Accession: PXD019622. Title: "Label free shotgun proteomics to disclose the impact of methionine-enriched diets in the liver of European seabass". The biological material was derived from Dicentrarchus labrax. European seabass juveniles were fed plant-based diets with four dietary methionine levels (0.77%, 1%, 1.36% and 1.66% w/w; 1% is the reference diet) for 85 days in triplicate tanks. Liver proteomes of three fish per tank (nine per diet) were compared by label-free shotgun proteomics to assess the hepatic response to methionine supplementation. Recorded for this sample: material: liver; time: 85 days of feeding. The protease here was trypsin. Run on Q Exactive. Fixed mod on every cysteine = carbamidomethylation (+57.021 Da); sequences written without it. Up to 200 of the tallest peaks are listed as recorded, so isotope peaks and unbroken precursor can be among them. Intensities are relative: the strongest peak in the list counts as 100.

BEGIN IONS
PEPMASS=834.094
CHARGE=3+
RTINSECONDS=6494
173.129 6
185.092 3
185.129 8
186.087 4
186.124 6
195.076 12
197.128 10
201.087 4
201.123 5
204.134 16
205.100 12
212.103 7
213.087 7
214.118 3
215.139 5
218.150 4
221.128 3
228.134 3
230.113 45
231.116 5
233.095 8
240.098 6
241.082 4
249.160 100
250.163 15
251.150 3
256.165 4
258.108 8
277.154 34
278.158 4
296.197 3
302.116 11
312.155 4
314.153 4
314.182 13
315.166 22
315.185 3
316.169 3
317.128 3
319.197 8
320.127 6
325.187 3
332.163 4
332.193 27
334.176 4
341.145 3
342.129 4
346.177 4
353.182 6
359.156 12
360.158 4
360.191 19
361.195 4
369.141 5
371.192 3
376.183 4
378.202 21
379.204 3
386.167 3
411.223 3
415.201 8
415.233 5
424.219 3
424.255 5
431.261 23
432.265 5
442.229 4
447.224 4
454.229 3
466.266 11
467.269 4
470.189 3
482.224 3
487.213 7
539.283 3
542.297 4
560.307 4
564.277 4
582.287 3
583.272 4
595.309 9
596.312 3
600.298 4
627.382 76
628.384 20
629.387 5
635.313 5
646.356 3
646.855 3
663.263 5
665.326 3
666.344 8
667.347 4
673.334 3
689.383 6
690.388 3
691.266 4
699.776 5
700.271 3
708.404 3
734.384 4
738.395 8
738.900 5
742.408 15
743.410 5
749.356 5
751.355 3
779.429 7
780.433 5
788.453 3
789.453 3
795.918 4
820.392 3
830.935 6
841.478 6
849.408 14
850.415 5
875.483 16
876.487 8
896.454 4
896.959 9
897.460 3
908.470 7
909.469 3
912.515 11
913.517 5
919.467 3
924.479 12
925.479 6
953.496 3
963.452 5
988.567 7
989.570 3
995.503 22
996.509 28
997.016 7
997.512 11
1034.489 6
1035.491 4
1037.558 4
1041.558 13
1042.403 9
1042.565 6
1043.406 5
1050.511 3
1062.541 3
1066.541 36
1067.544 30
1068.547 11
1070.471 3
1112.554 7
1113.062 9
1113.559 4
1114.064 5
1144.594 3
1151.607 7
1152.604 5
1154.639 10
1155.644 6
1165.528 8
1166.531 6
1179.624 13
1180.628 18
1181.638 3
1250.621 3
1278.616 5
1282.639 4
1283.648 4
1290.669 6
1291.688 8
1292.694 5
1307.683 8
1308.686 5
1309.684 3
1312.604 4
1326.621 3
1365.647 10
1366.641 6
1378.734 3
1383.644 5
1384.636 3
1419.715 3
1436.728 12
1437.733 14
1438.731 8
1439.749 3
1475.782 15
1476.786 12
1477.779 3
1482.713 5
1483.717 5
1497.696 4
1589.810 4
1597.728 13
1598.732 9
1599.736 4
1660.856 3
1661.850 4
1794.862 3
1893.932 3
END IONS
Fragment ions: 173.13 int(SL-CO) | 185.09 int(PS) | 186.09 int(AN) | 186.12 y2-H2O | 197.13 int(PV) | 201.09 int(EA) | 201.12 int(SL) | 204.13 y2 | 205.10 int(TM-CO) | 212.10 int(NP) | 213.09 int(DP) | 215.14 int(IT) | 228.13 int(VQ) | 233.10 int(TM) | 249.16 a2 | 250.16 a2 M+1 | 251.15 int(HL) | 277.15 b2 | 278.16 b2 M+1 | 296.20 int(PVV) | 302.12 int(TMS-H2O) | 312.16 int(VDP) | 314.15 int(MSL-H2O) | 314.18 y3-H2O | 315.17 y3-NH3 | 315.19 y3-H2O M+1 | 316.17 int(LMA) | 317.13 int(MAN) | 320.13 int(TMS) | 332.16 int(MSL) | 332.19 y3 | 346.18 int(ITM) | 360.19 b3-H2O | 361.20 b3-H2O M+1 | 378.20 b3 | 379.20 b3 M+1 | 411.22 int(VDPV) | 424.26 int(PVVQ) | 431.26 y4 | 432.27 y4 M+1 | 564.28 int(PSHLE) | 627.38 y6 | 628.38 y6 M+1 | 629.39 y6 M+2 | 635.31 int(PSHLEA) | 646.36 y12++ | 646.86 y12++ M+1 | 738.40 y14++ | 738.90 y14++ M+1 | 742.41 y7 | 743.41 y7 M+1 | 830.94 y16++ | 841.48 y8 | 896.45 y17++ | 896.96 y17++ M+1 | 897.46 y17++ M+2 | 912.52 y9 | 913.52 y9 M+1 | 996.51 y19++ | 997.02 y19++ M+1 | 997.51 y19++ M+2 | 1041.56 y10 | 1042.57 y10 M+1 | 1112.55 y21++ | 1113.06 y21++ M+1 | 1113.56 y21++ M+2 | 1114.06 y21++ M+3 | 1154.64 y11 | 1155.64 y11 M+1 | 1291.69 y12 | 1292.69 y12 M+1 | 1378.73 y13 | 1475.78 y14 | 1476.79 y14 M+1 | 1477.78 y14 M+2 | 1660.86 y16 | 1661.85 y16 M+1
Top hit: YITMSLMANPSHLEAVDPVVQGK
Match confidence: 0.99
Modifications: none
Elemental formula: C110H178N28O34S2
Calculated mass: 2499.2502 Da
Intensity explained: 50%
Bonds covered: 17 of 22
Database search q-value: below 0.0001
Organism: Dicentrarchus labrax
Order not shown by the fragments: Y1-I2, S5-L6, A8-N9, P18-V19, G22-K23